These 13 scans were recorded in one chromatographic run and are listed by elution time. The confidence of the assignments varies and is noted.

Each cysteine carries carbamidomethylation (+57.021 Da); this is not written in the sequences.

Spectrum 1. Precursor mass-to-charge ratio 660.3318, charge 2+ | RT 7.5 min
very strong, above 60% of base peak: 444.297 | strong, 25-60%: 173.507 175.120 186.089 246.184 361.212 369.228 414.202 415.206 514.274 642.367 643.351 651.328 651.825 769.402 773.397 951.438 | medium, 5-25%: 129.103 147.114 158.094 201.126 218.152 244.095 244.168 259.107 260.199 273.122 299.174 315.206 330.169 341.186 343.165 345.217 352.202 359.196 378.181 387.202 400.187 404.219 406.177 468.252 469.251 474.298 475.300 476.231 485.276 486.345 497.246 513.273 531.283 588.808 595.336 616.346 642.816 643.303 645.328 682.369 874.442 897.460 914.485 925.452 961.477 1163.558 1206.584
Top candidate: GSNFQSSSRPPR
Probability: 0.90
Could also be: -
Calculated mass: 1318.6378 Da
Mass error: +8.5 ppm
Bonds covered: 4 of 11
Interpreted peaks: y1-NH3 = 158.094, y1 = 175.120, b3 = 259.107, y3-NH3 = 352.202, y3 = 369.228, a4 = 378.181, b4 = 406.177, y9++ = 531.283, y5-NH3 = 595.336, precursor-H2O++ = 651.328, precursor-NH3++ = 651.825, y6-NH3 = 682.369, y7-NH3 = 769.402, y8-NH3 = 897.460, y8 = 914.485, b9 = 951.438

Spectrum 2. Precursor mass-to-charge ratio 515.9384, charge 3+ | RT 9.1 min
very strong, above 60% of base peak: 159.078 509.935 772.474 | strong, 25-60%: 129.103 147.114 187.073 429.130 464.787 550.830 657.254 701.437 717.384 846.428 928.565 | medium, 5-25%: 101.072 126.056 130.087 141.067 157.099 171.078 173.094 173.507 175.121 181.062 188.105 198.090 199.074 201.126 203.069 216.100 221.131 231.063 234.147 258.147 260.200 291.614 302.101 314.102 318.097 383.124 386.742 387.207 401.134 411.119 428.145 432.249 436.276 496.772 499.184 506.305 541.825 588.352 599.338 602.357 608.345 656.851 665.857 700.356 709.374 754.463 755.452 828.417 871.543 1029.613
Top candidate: QSDDATGVAIRPTSK
Probability: 0.99
Could also be: -
Calculated mass: 1544.7794 Da
Mass error: +9.0 ppm
Bonds covered: 13 of 14
Interpreted peaks: a1 = 101.072, y1-H2O = 129.103, y1-NH3 = 130.087, TG-H2O internal = 141.067, y1 = 147.114, GV internal = 157.099, TG internal = 159.078, AT internal = 173.094, DA internal = 187.073, a2 = 188.105, b2-H2O = 198.090, b2-NH3 = 199.074, SD internal = 203.069, b2 = 216.100, DD internal = 231.063, y2 = 234.147, TGV internal = 258.147, DDA internal = 302.101, b3-NH3 = 314.102, SDD internal = 318.097, y7++ = 386.742, b4-H2O = 428.145, b4-NH3 = 429.130, y4 = 432.249, y8++ = 436.276, y9++ = 464.787, b5-H2O = 499.184, y10-H2O++ = 506.305, precursor-H2O+++ = 509.935, y11-H2O++ = 541.825, y11++ = 550.830, y5 = 588.352, y12-H2O++ = 599.338, y12++ = 608.345, y13-H2O++ = 656.851, b7-H2O = 657.254, y13++ = 665.857, b14++ = 700.356, y6 = 701.437, y14++ = 709.374, y7-H2O = 754.463, y7-NH3 = 755.452, y7 = 772.474, y8 = 871.543, y9 = 928.565, y10 = 1029.613

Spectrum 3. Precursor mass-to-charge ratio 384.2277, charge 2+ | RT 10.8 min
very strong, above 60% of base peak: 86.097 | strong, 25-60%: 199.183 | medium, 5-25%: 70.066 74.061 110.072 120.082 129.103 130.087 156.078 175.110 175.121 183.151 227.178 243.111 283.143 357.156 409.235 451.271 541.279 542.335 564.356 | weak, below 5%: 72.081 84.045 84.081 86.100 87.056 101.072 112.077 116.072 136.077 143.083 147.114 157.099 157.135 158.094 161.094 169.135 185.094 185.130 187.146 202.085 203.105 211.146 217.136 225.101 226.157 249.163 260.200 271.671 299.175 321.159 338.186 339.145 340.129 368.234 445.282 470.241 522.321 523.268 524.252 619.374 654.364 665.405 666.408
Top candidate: LIGHEAK
Probability: 0.65
Could also be: something else (0.35)
Interpreted peaks: imm E-H2O = 84.045, imm K-NH3 = 84.081, imm L/I = 86.097, imm H = 110.072, y1-H2O = 129.103, y1-NH3 = 130.087, y1 = 147.114, a2 = 199.183, b2 = 227.178, y5-H2O = 523.268, y5-NH3 = 524.252, y5 = 541.279, y6 = 654.364

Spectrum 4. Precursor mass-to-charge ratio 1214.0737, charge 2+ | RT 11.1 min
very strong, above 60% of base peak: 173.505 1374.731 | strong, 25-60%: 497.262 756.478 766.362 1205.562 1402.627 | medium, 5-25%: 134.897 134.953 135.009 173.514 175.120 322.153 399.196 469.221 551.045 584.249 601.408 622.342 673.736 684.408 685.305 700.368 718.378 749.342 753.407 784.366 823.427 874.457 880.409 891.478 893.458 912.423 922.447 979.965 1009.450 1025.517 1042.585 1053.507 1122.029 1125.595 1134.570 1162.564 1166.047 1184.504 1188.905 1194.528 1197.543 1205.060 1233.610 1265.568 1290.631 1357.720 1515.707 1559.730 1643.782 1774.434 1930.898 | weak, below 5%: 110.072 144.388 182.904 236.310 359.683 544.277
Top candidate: PSHFDTVQLHAGQENPGDNAHR
Probability: 0.99
Could also be: -
Calculated mass: 2426.1112 Da
Mass error: +8.9 ppm
Bonds covered: 16 of 21
Interpreted peaks: imm H = 110.072, y1 = 175.120, b3 = 322.153, b4 = 469.221, y4 = 497.262, b5 = 584.249, b6 = 685.305, y7-NH3 = 749.342, y7 = 766.362, b7 = 784.366, y8 = 880.409, b8 = 912.423, y17++ = 922.447, y18++ = 979.965, y9 = 1009.450, b9 = 1025.517, y19++ = 1053.507, y20++ = 1122.029, a10 = 1134.570, b10 = 1162.564, y11 = 1194.528, precursor-H2O++ = 1205.060, precursor-NH3++ = 1205.562, b11 = 1233.610, y12 = 1265.568, b12 = 1290.631, y13 = 1402.627, y14 = 1515.707, y15 = 1643.782, b18 = 1930.898

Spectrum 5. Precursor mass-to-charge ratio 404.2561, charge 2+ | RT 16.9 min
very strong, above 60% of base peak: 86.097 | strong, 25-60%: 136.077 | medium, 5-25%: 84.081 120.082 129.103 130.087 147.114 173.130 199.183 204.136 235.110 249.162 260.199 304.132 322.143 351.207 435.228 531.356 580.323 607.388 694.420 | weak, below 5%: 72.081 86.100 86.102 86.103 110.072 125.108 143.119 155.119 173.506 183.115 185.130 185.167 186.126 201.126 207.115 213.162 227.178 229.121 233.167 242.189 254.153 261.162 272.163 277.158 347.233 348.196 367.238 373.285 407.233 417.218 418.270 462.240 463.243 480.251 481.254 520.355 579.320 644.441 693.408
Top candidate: LSSFILK
Probability: 0.50
Could also be: LSSFLIK (0.50)
The I/L forms fit the peaks equally well.
Interpreted peaks for the leading candidate: imm K-NH3 = 84.081, imm L/I = 86.097, imm F = 120.082, y1-H2O = 129.103, y1-NH3 = 130.087, y1 = 147.114, a2 = 173.130, b2-H2O = 183.115, IL-CO internal = 199.183, b2 = 201.126, SF-CO internal = 207.115, IL internal = 227.178, FI-CO internal = 233.167, SF internal = 235.110, y2-H2O = 242.189, y2 = 260.199, FI internal = 261.162, SSF-H2O internal = 304.132, SSF internal = 322.143, SFI internal = 348.196, y3 = 373.285, a4 = 407.233, b4-H2O = 417.218, b4 = 435.228, y4 = 520.355, y5 = 607.388, y6 = 694.420

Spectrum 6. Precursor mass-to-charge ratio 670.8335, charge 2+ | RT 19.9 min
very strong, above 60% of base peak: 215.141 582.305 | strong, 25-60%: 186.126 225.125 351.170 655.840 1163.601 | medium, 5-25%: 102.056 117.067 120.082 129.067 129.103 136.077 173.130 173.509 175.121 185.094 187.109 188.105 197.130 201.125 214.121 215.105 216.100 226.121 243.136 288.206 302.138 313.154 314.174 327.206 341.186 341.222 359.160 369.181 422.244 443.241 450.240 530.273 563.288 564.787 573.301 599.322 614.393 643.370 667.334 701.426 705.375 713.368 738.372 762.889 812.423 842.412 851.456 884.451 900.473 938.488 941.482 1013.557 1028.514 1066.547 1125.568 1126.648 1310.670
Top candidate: NTPSVEFYDLR
Probability: 0.99
Could also be: -
Calculated mass: 1339.6408 Da
Mass error: +8.7 ppm
Bonds covered: 7 of 10
Interpreted peaks: imm E = 102.056, imm F = 120.082, imm Y = 136.077, y1 = 175.121, a2 = 188.105, b2 = 216.100, y2 = 288.206, b3 = 313.154, y9++ = 563.288, y5 = 713.368, y6 = 842.412, y7 = 941.482, y8 = 1028.514, y9 = 1125.568

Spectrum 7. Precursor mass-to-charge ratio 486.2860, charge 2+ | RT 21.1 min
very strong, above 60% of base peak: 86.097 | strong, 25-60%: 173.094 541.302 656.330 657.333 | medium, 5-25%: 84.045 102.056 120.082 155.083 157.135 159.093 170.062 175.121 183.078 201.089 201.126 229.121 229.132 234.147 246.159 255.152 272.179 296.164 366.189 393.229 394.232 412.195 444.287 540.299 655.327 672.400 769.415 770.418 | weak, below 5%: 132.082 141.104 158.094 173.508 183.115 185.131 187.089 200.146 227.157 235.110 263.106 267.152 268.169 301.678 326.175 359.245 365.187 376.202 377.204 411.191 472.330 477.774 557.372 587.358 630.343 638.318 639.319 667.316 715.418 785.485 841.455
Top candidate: WIDLPISK
Probability: 0.99
Could also be: -
Calculated mass: 970.5488 Da
Mass error: +8.9 ppm
Bonds covered: 5 of 7
Interpreted peaks: imm L/I = 86.097, imm W = 159.093, y2 = 234.147, a2 = 272.179, DLP internal = 326.175, y4 = 444.287, precursor-NH3++ = 477.774, y5 = 557.372, y6 = 672.400, y7 = 785.485
Probable second peptide in the scan: PAPHGGILQDLIAR, charge 3, m/z 486.62; its peaks: y1 = 175.121, y2 = 246.159, y3 = 359.245, y4 = 472.330, y5 = 587.358, b7 = 630.343, y6 = 715.418

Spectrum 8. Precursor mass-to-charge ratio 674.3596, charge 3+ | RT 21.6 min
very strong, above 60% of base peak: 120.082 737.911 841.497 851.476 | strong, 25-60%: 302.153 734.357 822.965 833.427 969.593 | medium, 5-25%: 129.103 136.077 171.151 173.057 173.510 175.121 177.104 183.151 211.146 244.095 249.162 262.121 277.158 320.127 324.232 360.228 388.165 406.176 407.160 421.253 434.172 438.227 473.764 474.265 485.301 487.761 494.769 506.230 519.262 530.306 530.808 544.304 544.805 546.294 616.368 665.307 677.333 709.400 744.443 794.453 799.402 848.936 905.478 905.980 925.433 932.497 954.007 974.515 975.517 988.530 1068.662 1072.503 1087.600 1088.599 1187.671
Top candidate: QYKDLLNLVVDESEIDK
Probability: 0.60
Could also be: something else (0.40)
Interpreted peaks: b7++ = 438.227, b8++ = 494.769, b9++ = 544.304, b8 = 988.530, b9 = 1087.600

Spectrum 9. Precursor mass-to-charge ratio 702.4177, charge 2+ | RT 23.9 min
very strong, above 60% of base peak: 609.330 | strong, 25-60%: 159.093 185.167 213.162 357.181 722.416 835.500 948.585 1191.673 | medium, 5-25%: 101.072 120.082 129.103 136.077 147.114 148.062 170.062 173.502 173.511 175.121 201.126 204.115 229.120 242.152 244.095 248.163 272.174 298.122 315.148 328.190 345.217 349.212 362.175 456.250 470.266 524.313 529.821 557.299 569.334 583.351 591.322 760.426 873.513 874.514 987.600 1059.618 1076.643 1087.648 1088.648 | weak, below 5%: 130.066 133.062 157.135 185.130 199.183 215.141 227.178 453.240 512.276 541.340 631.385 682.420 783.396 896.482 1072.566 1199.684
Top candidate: VLDQLLLPYTTK
Probability: 0.99
Could also be: -
Calculated mass: 1402.8072 Da
Mass error: +9.7 ppm
Bonds covered: 10 of 11
Interpreted peaks: imm Q = 101.072, y1-H2O = 129.103, imm Y = 136.077, y1 = 147.114, a2 = 185.167, LL-CO internal = 199.183, LD-CO internal = 201.126, b2 = 213.162, LL internal = 227.178, LD internal = 229.120, QL internal = 242.152, DQ internal = 244.095, y2 = 248.163, b3 = 328.190, y3 = 349.212, LDQ internal = 357.181, PYT internal = 362.175, b4 = 456.250, LDQL internal = 470.266, y4 = 512.276, y9-H2O++ = 529.821, a5 = 541.340, b5 = 569.334, y5-H2O = 591.322, y5 = 609.330, b6 = 682.420, y6 = 722.416, y7 = 835.500, y8 = 948.585, y9-NH3 = 1059.618, y9 = 1076.643, y10 = 1191.673
Probable second peptide in the scan: WQTLIEANVTVK, charge 2, m/z 701.40; its peaks: b2 = 315.148, y6 = 631.385, y7 = 760.426, y8 = 873.513, y10 = 1087.648

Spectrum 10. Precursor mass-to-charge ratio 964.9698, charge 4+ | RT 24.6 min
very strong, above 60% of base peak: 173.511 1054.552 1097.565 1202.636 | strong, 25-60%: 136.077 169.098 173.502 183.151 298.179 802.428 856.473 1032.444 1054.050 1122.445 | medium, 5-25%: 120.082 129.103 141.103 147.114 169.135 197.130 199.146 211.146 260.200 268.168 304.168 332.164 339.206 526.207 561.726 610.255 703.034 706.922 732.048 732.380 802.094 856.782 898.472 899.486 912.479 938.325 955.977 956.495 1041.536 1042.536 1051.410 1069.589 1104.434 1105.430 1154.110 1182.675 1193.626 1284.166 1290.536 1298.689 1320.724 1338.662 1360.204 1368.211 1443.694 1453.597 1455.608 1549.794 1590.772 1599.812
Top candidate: DGSDTCTSNLAPAYPISPVDNFNTHINVPHQFISK
Probability: 0.90
Could also be: -
Calculated mass: 3855.8163 Da
Mass error: +8.8 ppm
Bonds covered: 13 of 34
Interpreted peaks: imm F = 120.082, y1-H2O = 129.103, imm Y = 136.077, AP-CO internal = 141.103, y1 = 147.114, AP internal = 169.098, PV-CO internal = 169.135, PI-CO internal = 183.151, PV internal = 197.130, PI internal = 211.146, PIS internal = 298.179, PAY internal = 332.164, y18+++ = 703.034, y19+++ = 732.048, y19+++ iso1 = 732.380, y21+++ = 802.094, y21+++ iso1 = 802.428, y7 = 856.473, y15++ = 898.472, y24+++ = 912.479, b9 = 938.325, b10 = 1051.410, y18++ = 1054.050, y18++ iso1 = 1054.552, y9 = 1069.589, y19++ = 1097.565, b11-H2O = 1104.434, b11-NH3 = 1105.430, b11 = 1122.445, y20++ = 1154.110, y10 = 1182.675, y21-H2O++ = 1193.626, y21++ = 1202.636, y22++ = 1284.166, b13 = 1290.536, y24++ = 1368.211, b14 = 1453.597

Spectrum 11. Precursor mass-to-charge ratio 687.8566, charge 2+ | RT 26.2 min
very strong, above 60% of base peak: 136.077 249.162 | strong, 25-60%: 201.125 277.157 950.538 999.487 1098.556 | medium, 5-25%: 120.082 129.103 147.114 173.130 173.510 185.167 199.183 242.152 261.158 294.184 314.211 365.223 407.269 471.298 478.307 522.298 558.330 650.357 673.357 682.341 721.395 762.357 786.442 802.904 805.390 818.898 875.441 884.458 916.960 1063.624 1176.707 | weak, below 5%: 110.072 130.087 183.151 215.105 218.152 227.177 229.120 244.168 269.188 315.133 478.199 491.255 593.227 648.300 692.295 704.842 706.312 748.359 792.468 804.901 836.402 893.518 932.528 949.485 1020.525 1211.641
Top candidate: YLVDYAQDLFK
Probability: 0.99
Could also be: -
Calculated mass: 1373.6867 Da
Mass error: +8.7 ppm
Bonds covered: 10 of 10
Interpreted peaks: imm F = 120.082, y1-H2O = 129.103, y1-NH3 = 130.087, imm Y = 136.077, y1 = 147.114, DL-CO internal = 201.125, VD internal = 215.105, DL internal = 229.120, a2 = 249.162, b2 = 277.157, y2 = 294.184, AQD internal = 315.133, y3 = 407.269, DYAQ internal = 478.199, b4 = 491.255, y4 = 522.298, y5 = 650.357, y6 = 721.395, y7 = 884.458, y8 = 999.487, y9 = 1098.556, y10 = 1211.641

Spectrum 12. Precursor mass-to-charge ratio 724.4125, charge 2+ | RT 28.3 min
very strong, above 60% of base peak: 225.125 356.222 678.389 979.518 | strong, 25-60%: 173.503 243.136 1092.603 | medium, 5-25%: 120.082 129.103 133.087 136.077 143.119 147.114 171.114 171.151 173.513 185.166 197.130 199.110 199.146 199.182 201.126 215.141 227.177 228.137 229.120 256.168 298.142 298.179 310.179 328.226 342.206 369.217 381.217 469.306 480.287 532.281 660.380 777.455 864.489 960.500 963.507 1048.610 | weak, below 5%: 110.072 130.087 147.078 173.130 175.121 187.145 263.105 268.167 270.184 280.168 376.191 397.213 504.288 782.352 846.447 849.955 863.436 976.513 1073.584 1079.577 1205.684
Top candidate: [Acetyl]-SLLIDSVPTVAYK
Probability: 0.99
Could also be: -
Calculated mass: 1446.7970 Da
Mass error: +9.3 ppm
Bonds covered: 10 of 12
Interpreted peaks: y1-H2O = 129.103, y1-NH3 = 130.087, imm Y = 136.077, VA-CO internal = 143.119, y1 = 147.114, VA internal = 171.114, TV-CO internal = 173.130, VP internal = 197.130, PT internal = 199.110, LL-CO internal = 199.182, TV internal = 201.126, a2 = 215.141, b2-H2O = 225.125, LL internal = 227.177, ID internal = 229.120, b2 = 243.136, VPT-H2O internal = 280.168, VPT internal = 298.179, y2 = 310.179, a3 = 328.226, LID internal = 342.206, b3 = 356.222, PTVA internal = 369.217, y3 = 381.217, b4 = 469.306, y4 = 480.287, PTVAY internal = 532.281, y6-H2O = 660.380, y6 = 678.389, y7 = 777.455, y8 = 864.489, y9 = 979.518, y10 = 1092.603, y11 = 1205.684

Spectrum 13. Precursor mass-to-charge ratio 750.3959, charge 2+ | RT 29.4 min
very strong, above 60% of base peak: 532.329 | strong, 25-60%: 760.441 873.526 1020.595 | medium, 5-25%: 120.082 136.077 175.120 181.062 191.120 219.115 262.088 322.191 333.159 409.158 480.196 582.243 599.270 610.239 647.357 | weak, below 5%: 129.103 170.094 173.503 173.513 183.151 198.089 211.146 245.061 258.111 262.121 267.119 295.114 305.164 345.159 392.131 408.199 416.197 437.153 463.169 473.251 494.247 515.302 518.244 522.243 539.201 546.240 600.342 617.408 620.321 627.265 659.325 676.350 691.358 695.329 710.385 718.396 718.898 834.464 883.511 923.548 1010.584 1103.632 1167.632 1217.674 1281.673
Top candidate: AFNM[Oxidation]FILDPIFR
Probability: 0.99
Could also be: -
Calculated mass: 1498.7643 Da
Mass error: +8.7 ppm
Bonds covered: 9 of 11
Interpreted peaks: imm F = 120.082, y1 = 175.120, PI-CO internal = 183.151, a2 = 191.120, PI internal = 211.146, b2 = 219.115, NM[Oxidation] internal = 262.088, FN internal = 262.121, M[Oxidation]F-CO internal = 267.119, M[Oxidation]F internal = 295.114, a3 = 305.164, y2 = 322.191, b3 = 333.159, M[Oxidation]FI internal = 408.199, FNM[Oxidation] internal = 409.158, b4-CH4SO = 416.197, b4-NH3 = 463.169, b4 = 480.196, y4-NH3 = 515.302, NM[Oxidation]FI internal = 522.243, y4 = 532.329, a5 = 599.270, b5-NH3 = 610.239, b5 = 627.265, y5 = 647.357, b6-CH4SO = 676.350, precursor-CH4SO++ = 718.396, precursor-CH4SO++ iso1 = 718.898, y6 = 760.441, y7 = 873.526, y8 = 1020.595, y9-CH4SO = 1103.632, y9 = 1167.632, y10-CH4SO = 1217.674, y10 = 1281.673

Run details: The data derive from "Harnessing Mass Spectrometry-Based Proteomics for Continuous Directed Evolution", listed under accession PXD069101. The sample under study is from Saccharomyces cerevisiae. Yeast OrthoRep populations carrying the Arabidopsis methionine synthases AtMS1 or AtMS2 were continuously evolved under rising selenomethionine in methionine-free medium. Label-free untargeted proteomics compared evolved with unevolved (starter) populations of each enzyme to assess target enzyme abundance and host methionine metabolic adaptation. Sample details: method: nano C18 LC, Orbitrap Fusion DDA, label-free. Peptides were produced with trypsin as the protease. Fragmentation = HCD.